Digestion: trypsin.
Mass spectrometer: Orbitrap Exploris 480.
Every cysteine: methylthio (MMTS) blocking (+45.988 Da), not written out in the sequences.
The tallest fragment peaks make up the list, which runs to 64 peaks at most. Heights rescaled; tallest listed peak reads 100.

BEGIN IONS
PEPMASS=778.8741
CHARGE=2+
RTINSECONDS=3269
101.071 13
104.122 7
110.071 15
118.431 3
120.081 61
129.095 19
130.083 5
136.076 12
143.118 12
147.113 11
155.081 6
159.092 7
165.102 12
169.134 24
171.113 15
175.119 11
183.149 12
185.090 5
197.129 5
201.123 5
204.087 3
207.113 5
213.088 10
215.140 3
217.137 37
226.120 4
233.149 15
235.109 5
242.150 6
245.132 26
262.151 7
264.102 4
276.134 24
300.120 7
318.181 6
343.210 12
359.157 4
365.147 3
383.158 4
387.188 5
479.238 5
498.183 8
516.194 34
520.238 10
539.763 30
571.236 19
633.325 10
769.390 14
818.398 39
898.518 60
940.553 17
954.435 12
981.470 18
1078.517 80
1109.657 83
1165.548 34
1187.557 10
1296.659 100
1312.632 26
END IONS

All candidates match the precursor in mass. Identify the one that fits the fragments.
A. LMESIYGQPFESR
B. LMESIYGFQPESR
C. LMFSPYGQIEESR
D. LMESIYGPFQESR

Answer: C
Matching the b and y ions to the spectrum gives 4 for A, 4 for B, 12 for C and 4 for D.

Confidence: 0.99
Peak identities:
| m/z | ion |
|---|---|
| 175.119 | y1 |
| 262.151 | y2 |
| 520.238 | y4 |
| 633.325 | y5 |
| 818.398 | y7 |
| 981.470 | y8 |
| 1078.517 | y9 |
| 539.763 | y9^2 |
| 1165.548 | y10 |
| 1312.632 | y11 |
| 245.132 | b2 |
| 479.238 | b4 |
| 217.137 | a2 |
| 101.071 | immonium Q |
| 120.081 | immonium F |
| 136.076 | immonium Y |